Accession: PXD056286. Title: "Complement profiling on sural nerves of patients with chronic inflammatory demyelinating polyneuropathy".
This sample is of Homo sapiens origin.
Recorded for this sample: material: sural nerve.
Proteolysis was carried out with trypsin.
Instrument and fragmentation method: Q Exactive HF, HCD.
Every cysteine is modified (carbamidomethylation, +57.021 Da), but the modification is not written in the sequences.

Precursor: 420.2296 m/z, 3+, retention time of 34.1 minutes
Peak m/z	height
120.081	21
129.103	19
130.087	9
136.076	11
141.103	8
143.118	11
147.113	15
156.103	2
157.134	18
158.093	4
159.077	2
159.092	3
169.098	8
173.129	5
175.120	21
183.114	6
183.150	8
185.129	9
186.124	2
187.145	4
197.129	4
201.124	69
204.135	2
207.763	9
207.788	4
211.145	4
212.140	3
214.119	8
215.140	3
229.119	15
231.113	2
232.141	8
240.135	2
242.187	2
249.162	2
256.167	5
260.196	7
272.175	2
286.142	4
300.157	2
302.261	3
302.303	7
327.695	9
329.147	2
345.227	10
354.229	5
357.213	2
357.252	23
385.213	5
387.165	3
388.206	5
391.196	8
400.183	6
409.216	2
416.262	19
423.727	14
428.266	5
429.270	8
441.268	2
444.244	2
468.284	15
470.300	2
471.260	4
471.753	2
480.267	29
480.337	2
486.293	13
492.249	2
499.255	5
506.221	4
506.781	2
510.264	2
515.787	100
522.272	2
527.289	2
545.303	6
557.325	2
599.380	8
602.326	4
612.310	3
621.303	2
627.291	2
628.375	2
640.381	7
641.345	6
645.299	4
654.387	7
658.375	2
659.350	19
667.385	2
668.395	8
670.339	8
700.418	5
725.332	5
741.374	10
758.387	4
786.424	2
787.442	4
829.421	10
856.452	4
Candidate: DLALAIRDSER
Match confidence: confident, 99%
Modified residues: none
Formula: C52H91N17O19
Calculated mass: 1257.6677 Da
Mass error: -0.6 ppm
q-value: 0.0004
Species: Homo sapiens
Measured neutral mass: 1257.667 Da
Interpreted peaks:
mz,ion
158.093,y1-NH3
175.120,y1
201.124,a2
229.119,b2
256.167,internal ALA
300.157,b3
388.206,y6++
391.196,y3
423.727,y7++
471.260,y8-H2O++
471.753,y8-NH3++
480.267,y8++
506.221,y4
506.781,y9-H2O++
515.787,y9++
645.299,y5-NH3
758.387,y6-NH3
829.421,y7-NH3
Likely also present: VNVDAVGGEALGR, charge 3, m/z 419.56; its peaks: b2 214.119, y2 232.141, y3 345.227, y4 416.262, b5 499.255, y5 545.303, y6 602.326, y7 659.350